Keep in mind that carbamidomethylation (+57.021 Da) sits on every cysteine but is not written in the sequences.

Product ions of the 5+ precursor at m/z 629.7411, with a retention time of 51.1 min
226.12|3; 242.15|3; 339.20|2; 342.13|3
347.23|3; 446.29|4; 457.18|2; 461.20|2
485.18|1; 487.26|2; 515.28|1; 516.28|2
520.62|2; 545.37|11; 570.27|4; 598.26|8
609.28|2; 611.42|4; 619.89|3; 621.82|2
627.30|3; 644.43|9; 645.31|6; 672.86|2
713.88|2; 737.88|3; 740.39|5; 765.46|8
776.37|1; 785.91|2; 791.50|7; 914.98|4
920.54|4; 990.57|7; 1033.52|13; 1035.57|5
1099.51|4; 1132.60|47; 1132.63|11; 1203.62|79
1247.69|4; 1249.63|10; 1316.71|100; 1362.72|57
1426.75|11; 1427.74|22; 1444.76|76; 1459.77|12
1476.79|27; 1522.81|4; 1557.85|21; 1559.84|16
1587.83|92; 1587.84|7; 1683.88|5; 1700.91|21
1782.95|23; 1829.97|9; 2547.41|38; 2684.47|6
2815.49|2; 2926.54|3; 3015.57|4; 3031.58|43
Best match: ISEMHPALRLVDPQIQLAVTRMENAVGR (near certain)
PTMs: none
Calculated monoisotopic mass: 3143.6696 Da
Precursor error: -0.2 ppm
Matched intensity: 76%
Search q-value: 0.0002
Identified fragments:
- y12, 1316.71
- b14, 1587.83
- y11, 1203.62
- y13, 1444.76
- b12, 1362.72
- y27, 3031.58
- y23, 2547.41
- y16, 1782.95
- y13-NH3, 1427.74
- y14, 1557.85
- b15, 1700.91
- a14, 1559.84
- y9, 1033.52
- b13, 1459.77
- y13-H2O, 1426.75
- b5, 598.26
- y24, 2684.47
- b15-NH3, 1683.88
- a5, 570.27
- b16++, 914.98
- b11, 1247.69
- internal QI, 242.15
- internal PQ, 226.12
- y26-H2O, 2926.54
- y5, 516.28
- b12-H2O++, 672.86
- y25, 2815.49
- y13-H2O++, 713.88
- internal PQI, 339.20
- b13+++, 487.26
- y7, 776.37
- internal SEMH, 485.18

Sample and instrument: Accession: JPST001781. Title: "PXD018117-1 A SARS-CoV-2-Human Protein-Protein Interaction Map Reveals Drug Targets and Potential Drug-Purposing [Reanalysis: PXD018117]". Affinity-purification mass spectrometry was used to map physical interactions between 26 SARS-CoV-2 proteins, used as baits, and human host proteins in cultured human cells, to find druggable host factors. Protease for the digest: trypsin. The instrument was Q Exactive Plus.